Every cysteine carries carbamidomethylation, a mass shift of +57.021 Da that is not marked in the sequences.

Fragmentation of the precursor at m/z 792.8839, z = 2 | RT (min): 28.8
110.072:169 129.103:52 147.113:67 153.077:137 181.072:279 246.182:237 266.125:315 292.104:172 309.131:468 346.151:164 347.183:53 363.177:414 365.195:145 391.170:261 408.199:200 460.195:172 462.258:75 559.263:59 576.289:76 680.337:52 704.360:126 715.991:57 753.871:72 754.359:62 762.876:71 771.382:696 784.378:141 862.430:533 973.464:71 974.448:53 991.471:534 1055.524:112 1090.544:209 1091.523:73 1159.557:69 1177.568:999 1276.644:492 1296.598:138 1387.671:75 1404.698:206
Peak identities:
m/z 110.072: imm H
m/z 129.103: y1-H2O
m/z 147.113: y1
m/z 153.077: a1
m/z 181.072: b1
m/z 246.182: y2
m/z 292.104: b2-NH3
m/z 309.131: b2
m/z 391.170: b3-NH3
m/z 408.199: b3
m/z 462.258: y4
m/z 576.289: b5-H2O
m/z 704.360: y6
m/z 784.378: prec-NH3^2+
m/z 862.430: y8
m/z 973.464: y9-H2O
m/z 974.448: y9-NH3
m/z 991.471: y9
m/z 1090.544: y10
m/z 1159.557: y11-H2O
m/z 1177.568: y11
m/z 1276.644: y12
m/z 1387.671: y13-NH3
m/z 1404.698: y13
Candidates:
1. [Carbamyl]-HQVSVEGTNQTDVK - 99%
Modifications: carbamylation on the N-terminus
Formula: C64H105N21O26
Bond coverage: 10 of 13
Organism: Homo sapiens
Measured neutral mass: 1583.753 Da
Order taken from the database: G7-T8, N9-Q10, T11-D12

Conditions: Taxonomy: Homo sapiens. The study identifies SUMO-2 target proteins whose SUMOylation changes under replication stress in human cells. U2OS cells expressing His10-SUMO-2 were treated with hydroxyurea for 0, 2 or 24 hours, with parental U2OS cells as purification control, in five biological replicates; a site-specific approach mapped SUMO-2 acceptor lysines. The sample: strain: U2OS; treatment: hydroxyurea; time: 24 h; extract: His10-SUMO-2 conjugate purification (denaturing). The peptides result from digestion with trypsin. Fragmentation used: HCD.